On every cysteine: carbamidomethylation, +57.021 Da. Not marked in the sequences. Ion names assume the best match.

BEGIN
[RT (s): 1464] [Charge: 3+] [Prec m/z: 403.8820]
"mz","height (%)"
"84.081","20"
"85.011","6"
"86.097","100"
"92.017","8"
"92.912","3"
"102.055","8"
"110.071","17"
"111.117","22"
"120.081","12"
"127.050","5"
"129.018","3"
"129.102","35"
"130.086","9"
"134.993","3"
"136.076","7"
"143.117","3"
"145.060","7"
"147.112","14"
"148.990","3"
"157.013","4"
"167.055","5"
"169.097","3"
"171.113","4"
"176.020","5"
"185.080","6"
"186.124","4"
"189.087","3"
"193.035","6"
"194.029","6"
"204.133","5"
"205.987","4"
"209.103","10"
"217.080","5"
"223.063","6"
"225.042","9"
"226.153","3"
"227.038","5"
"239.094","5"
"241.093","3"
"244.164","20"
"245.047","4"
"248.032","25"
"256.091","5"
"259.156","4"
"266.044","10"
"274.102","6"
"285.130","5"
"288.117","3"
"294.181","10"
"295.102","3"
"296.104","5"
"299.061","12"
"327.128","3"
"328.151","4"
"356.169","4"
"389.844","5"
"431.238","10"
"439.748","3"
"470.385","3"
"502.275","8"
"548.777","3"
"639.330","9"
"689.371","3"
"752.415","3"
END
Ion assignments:
84.081 Imm-K-NH3
86.097 Imm-L/I
102.055 Imm-E
110.071 Imm-H
120.081 Imm-F
129.102 y1-H2O
130.086 y1-NH3
143.117 a2
147.112 y1
171.113 b2
256.091 int(GSE-H2O)
274.102 int(GSE)
288.117 int(SEA)
294.181 y2
356.169 int(AHF)
431.238 y3
502.275 y4
548.777 y10^2
639.330 y5
752.415 y6
Candidates, best first:
* LGSEALHAHFK 99%
PTMs: none; Formula: C55H84N16O15; Calculated monoisotopic mass: 1208.6302 Da; Explained intensity: 51%; Order not fixed by the main ion series: S3-A5

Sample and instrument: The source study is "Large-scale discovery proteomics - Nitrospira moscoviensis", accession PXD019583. Species: Nitrospira moscoviensis. Recorded for this sample: run type: fraction series; strain: M-1; genome: NZ_CP011801.1; material: cells; medium: NOB mineral salts medium with nitrite; setting: membrane bioreactor, steady state; extract: soluble protein fraction, high pH reversed-phase fractionated; fraction: high pH fraction 5. enzyme=trypsin. These spectra were measured on Q Exactive.